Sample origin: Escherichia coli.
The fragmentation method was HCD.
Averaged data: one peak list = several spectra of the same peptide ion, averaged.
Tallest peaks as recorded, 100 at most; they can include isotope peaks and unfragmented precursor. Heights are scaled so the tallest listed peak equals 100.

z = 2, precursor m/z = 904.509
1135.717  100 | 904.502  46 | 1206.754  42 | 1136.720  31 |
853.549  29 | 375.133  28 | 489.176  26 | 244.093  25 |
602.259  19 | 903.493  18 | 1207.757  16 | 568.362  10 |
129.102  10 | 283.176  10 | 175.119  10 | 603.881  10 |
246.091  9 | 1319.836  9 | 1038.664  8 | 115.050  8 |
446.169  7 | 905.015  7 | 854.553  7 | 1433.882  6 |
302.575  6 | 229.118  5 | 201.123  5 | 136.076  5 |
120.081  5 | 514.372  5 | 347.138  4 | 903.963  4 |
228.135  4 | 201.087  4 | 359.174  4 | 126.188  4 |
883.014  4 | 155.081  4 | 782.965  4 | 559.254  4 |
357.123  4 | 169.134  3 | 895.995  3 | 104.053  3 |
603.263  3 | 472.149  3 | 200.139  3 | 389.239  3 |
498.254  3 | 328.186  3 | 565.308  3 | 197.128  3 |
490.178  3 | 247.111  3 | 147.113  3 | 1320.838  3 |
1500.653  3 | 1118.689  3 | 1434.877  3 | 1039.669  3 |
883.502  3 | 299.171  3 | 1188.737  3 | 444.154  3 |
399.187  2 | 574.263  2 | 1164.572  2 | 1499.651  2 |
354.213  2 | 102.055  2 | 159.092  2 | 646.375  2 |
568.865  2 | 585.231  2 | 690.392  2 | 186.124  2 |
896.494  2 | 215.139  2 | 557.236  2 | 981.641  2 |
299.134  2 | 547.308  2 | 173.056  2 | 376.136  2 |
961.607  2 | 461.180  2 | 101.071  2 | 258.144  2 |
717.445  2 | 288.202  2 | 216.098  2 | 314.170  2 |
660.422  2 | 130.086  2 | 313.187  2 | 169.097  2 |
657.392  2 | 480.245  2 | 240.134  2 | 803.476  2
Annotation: 102.055 immonium E, 104.053 immonium M, 115.050 b1, 155.081 int. PG, 169.097 int. AP, 175.119 y1, 186.124 int. GK, 200.139 int. NI-CO, 216.098 a2, 228.135 int. NI, 244.093 b2, 246.091 int. MN, 283.176 int. PGK, 288.202 y2, 299.171 int. NIA, 347.138 a3, 354.213 int. APGK, 357.123 b3-H2O, 359.174 int. MNI, 375.133 b3, 376.136 b3 M+1, 461.180 a4, 472.149 b4-NH3, 489.176 b4, 490.178 b4 M+1, 514.372 y4, 568.362 y10++, 568.865 y10++ M+1, 574.263 a5, 585.231 b5-NH3, 602.259 b5, 603.263 b5 M+1, 603.881 y11++, 660.422 y12++, 717.445 y13++, 782.965 y14++, 853.549 y7, 854.553 y7 M+1, 895.995 parent-NH3++, 896.494 parent-NH3++ M+1, 904.502 parent++, 905.015 parent++ M+1, 981.641 y8, 1038.664 y9, 1039.669 y9 M+1, 1118.689 y10-NH3, 1135.717 y10, 1136.720 y10 M+1, 1188.737 y11-H2O, 1206.754 y11, 1207.757 y11 M+1, 1319.836 y12, 1320.838 y12 M+1, 1433.882 y13, 1434.877 y13 M+1
Peptide: (carb)-AEMNIAPGKPLELLLR
Match confidence: secure
PTMs: carbamylation on the N-terminus
Elemental formula: C80H138N22O23S
Cleavages seen: 12 of 15
Taxon: Escherichia coli
Order taken from the database: P10-E12